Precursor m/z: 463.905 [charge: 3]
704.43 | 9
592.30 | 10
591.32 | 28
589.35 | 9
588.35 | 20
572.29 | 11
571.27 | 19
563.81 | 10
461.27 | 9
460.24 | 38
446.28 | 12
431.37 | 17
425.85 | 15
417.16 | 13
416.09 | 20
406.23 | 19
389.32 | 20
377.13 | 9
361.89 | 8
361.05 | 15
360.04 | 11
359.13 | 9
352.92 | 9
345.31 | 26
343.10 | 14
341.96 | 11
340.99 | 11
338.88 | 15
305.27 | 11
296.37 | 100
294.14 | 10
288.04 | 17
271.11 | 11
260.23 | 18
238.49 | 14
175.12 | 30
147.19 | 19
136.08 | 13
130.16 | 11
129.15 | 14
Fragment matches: 175.12: y1, 389.32: y3, 460.24: y4, 588.35: y5, 294.14: b2, 345.31: b5^2, 591.32: b5-H3PO4, 296.37: b5-H3PO4^2, 704.43: b6-H3PO4, 352.92: b6-H3PO4^2, 431.37: precursor-H3PO4^3, 461.27: y4+i, 589.35: y5+i, 592.30: b5-H3PO4+i
Ranked matches:
1. HRLS(+79.97)DLQATLR, probability 99%
Modified residues: phosphorylation on S4; Elemental formula: C55H97N20O20P; Bond coverage: 6 of 10; Protein's organism: Mus musculus; Observed mass: 1388.693 Da

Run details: Sample from Mus musculus. Spectrometer: Orbitrap Fusion Lumos. Fragments were measured at unit resolution, so match them within 0.5 m/z.